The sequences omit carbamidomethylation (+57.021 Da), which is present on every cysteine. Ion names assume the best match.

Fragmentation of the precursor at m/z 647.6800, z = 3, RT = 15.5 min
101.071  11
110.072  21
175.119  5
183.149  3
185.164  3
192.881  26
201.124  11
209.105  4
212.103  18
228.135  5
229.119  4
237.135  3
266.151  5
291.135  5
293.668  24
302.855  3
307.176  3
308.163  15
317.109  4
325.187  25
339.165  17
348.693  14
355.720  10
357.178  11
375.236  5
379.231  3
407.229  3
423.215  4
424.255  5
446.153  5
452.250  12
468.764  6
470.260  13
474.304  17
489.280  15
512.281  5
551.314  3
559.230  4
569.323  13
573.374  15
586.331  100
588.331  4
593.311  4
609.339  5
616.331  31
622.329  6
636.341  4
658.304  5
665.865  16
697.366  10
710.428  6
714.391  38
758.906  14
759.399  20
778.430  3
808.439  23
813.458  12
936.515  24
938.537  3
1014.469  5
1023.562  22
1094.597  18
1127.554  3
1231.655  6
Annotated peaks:
- 175.12: y1 +R
- 375.24: y3 +VT
- 474.30: y4 +V
- 573.37: y5 +V
- 710.43: y6 +H
- 355.72: y6^2
- 468.76: y8^2 +PE
- 1023.56: y9 +S
- 512.28: y9^2
- 1094.60: y10 +A
- 1231.66: y11 +H
- 616.33: y11^2
- 665.87: y12^2 +V
- 758.91: y13^2 +W
- 808.44: y14^2 +V
- 609.34: y16^3 +PL
- 212.10: b2 +NP
- 325.19: b3 +L
- 424.26: b4 +V
- 307.18: b3-H2O
- 308.16: b3-NH3
- 407.23: b4-NH3
- 593.31: b5-NH3
- 201.12: VT internal
- 209.11: HA internal
- 237.14: VH internal
- 423.22: WVH internal
- 110.07: immonium H
First choice: NPLVWVHASPEHVVVTR with an M+1 precursor, probability 90%
Chemical formula: C89H138N26O23
Theoretical neutral mass: 1939.0428 Da
Bonds covered: 14 of 16
From protein: Inter-alpha-trypsin inhibitor heavy chain H4 (ITIH4, Q14624)
Order not fixed by the main ion series: P10-E11, V15-T16

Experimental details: The sample was prepared from Homo sapiens. Sample conditions: material: serum. Cleavage enzyme: trypsin. Frag. method: HCD.